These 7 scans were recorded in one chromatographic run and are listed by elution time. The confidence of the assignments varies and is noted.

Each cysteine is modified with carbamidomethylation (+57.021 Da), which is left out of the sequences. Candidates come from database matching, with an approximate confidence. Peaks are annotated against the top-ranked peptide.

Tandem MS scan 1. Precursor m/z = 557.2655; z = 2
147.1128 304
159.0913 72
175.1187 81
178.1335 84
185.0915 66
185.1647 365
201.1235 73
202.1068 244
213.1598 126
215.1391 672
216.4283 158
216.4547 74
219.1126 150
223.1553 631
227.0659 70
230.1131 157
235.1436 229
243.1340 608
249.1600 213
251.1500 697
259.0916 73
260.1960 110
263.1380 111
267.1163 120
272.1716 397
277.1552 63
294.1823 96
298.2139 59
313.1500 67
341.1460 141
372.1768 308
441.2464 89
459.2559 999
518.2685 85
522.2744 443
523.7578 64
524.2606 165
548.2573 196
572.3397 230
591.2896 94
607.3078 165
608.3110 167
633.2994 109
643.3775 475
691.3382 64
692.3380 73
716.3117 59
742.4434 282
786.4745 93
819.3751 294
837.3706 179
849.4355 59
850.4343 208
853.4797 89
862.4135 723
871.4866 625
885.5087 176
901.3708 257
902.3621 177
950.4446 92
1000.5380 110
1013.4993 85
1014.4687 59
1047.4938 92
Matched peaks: none made
Potential peptides: unassigned
Part of the spectrum fits: LEEVALPSQK (2+), giving y1 147.1128, b2 243.1340, b3 372.1768, y4 459.2559, y5 572.3397, y6 643.3775, y7 742.4434, y8 871.4866

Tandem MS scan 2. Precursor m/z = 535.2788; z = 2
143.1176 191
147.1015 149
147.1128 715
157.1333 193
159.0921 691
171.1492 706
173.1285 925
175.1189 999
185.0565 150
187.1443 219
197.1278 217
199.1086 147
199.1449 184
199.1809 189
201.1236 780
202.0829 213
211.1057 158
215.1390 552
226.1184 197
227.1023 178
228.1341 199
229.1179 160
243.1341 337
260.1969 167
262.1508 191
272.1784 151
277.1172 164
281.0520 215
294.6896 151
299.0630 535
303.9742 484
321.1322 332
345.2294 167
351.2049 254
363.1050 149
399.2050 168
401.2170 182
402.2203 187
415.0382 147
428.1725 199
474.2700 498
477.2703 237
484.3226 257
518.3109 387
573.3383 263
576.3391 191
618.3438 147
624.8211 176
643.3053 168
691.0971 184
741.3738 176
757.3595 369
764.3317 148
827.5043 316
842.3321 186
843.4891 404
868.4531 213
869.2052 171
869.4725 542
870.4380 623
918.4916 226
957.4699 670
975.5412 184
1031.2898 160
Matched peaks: none made
Potential peptides: unidentified

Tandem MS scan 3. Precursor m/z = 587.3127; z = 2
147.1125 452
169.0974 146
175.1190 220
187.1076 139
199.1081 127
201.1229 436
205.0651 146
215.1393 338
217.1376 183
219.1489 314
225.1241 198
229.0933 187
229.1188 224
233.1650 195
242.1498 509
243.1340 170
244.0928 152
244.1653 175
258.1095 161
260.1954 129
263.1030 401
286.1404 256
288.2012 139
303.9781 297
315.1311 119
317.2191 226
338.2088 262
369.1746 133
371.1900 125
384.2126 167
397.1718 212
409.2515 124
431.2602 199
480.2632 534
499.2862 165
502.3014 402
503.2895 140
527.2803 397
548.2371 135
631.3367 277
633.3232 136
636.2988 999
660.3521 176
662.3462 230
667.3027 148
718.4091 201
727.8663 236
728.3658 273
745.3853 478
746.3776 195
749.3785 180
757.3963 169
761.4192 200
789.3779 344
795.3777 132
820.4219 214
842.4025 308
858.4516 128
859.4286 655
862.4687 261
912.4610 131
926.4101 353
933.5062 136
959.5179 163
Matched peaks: y1 +K 147.1125, y2 +I 260.1954, y5 +WDT 662.3462, y6 +V 761.4192, y7 +T 862.4687, y8 +P 959.5179, y8++ 480.2632, a2 187.1076
Potential peptides: {"VDPTVWDTIK": "85%"}
Molecular formula: C54H84N12O17; Mass error: +2.6 ppm; Order not fixed by the main ion series: V1-D2, W6-T8
Probably mixed in: IQEGVFDINNEANGIK (3+), giving b2 242.1498, y3 317.2191, b3 371.1900, y4 431.2602, y5 502.3014, b5 527.2803, y6 631.3367, y7 745.3853, b7 789.3779, y8 859.4286

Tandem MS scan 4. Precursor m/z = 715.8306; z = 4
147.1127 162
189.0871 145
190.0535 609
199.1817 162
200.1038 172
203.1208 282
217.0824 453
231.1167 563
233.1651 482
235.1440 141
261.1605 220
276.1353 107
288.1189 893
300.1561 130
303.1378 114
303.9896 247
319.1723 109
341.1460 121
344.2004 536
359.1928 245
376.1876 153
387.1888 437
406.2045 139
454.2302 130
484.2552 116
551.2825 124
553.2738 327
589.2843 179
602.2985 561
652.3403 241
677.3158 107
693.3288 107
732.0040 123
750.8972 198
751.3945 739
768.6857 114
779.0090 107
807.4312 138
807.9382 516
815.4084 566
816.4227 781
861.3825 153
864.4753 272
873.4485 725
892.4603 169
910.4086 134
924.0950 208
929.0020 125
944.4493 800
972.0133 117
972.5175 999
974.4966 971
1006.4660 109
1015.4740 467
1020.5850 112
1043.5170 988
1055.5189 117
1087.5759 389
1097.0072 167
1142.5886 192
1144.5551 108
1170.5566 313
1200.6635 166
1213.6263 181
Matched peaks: none made
Potential peptides: not identified
Part of the spectrum fits: SEAVVEYVFSGSR (2+), giving b2 217.0824, b3 288.1189, y3 319.1723, b4 387.1888, y4 406.2045, y5 553.2738, y6 652.3403, y7 815.4084, y8 944.4493, y9 1043.5170, y10 1142.5886, y11 1213.6263

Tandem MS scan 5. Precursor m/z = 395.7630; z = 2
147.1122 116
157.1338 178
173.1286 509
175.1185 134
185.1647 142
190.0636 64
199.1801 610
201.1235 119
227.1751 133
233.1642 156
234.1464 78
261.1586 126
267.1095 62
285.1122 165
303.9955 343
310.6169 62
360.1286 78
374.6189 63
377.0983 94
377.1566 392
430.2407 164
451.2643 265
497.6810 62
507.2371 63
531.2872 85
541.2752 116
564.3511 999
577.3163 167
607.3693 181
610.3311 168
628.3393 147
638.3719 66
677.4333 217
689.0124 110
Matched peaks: y1 +K 147.1122, y6 677.4333, b2 +IF 261.1586, a2 233.1642
Potential peptides: {"IFLAAKK": "30%"}

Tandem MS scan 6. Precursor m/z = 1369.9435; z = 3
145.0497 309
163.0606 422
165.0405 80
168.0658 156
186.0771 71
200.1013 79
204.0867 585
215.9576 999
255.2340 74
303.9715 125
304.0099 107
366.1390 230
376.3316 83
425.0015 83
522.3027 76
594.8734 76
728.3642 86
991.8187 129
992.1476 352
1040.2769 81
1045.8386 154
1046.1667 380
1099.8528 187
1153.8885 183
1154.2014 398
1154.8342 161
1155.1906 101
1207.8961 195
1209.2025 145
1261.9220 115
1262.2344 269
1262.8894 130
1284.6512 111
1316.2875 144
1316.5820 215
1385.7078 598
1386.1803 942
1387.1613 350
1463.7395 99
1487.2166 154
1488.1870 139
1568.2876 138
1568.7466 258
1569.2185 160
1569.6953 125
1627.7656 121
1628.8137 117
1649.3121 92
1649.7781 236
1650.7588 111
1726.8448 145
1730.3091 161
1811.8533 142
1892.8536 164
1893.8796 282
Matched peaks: none made
Potential peptides: unidentified

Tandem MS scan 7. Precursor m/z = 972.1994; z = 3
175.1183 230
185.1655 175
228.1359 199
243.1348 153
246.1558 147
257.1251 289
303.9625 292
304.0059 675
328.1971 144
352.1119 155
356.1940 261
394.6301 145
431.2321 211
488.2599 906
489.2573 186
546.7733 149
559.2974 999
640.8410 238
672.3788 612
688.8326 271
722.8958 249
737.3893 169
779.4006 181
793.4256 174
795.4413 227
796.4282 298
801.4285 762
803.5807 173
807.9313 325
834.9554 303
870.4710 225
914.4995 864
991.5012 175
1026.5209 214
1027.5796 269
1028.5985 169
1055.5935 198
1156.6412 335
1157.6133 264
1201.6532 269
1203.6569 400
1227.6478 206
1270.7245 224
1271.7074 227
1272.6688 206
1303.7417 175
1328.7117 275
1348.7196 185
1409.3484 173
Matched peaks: none made
Potential peptides: no confident match
Part of the spectrum fits: VGAGAPVYLAAVLEYLTAEILELAGNAAR (3+), giving y1 175.1183, b3 228.1359, y2 246.1558, b5 356.1940, y5 488.2599, y6 559.2974, y7 672.3788, y9 914.4995, y13 1328.7117

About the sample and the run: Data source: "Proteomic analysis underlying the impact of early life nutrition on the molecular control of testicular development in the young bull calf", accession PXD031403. The sample was obtained from Bos taurus. Sample details: material: testes parenchyma. Proteolysis: trypsin. MS2 spectra: HCD, acquired on Q Exactive.